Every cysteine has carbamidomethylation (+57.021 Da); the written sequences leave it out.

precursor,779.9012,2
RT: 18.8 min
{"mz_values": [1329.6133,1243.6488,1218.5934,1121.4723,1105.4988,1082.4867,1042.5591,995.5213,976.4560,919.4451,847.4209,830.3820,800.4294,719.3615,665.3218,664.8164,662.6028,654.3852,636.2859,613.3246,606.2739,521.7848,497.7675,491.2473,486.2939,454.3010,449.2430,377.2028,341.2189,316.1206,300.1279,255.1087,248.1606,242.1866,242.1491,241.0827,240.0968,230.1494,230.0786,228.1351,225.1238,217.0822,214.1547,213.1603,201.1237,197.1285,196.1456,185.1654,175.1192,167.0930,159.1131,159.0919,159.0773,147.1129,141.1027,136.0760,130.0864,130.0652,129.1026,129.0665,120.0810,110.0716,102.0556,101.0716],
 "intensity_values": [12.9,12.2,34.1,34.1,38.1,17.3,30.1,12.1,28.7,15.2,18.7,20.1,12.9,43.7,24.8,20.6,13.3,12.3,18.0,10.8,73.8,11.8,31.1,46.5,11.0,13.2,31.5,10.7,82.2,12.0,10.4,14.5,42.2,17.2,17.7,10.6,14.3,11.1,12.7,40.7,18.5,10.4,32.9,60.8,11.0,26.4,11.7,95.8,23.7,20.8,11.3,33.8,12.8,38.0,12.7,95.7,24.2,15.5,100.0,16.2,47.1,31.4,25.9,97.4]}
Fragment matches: y1-18 (129.10), imm(Q) (101.07), a2 (185.17), b3 (341.22), y5 (606.27), b2 (213.16), y4 (491.25), y6 (719.36), y2 (248.16), internal VQ (228.14), y9 (1105.50), y1 (147.11), y10 (1218.59), internal QL-28 (214.15), y8 (976.46), imm(E) (102.06), y11-17^2+ (665.32), y1-17 (130.09), y11-18^2+ (664.82), y7-17 (830.38), y7 (847.42), internal QL (242.15), b4 (454.30), y11-17 (1329.61), internal DN (230.08), y2-18 (230.15), y3 (377.20)
Best hit: IVQLEEQLDNETK (secure, 99%)
Molecular formula: C66H111N17O26
Calculated mass: 1557.7886 Da
Intensity explained: 59%
From protein: Myosin-9 (PAL_GLEAN10015410, L5KG11)
Species: Pteropus alecto
Order not fixed by the main ion series: I1-V2

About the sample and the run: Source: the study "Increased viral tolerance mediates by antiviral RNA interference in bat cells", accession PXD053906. Sample species: Pteropus alecto. Protease for the digest: trypsin. Instrument used: Q Exactive HF. Fragmentation used: HCD.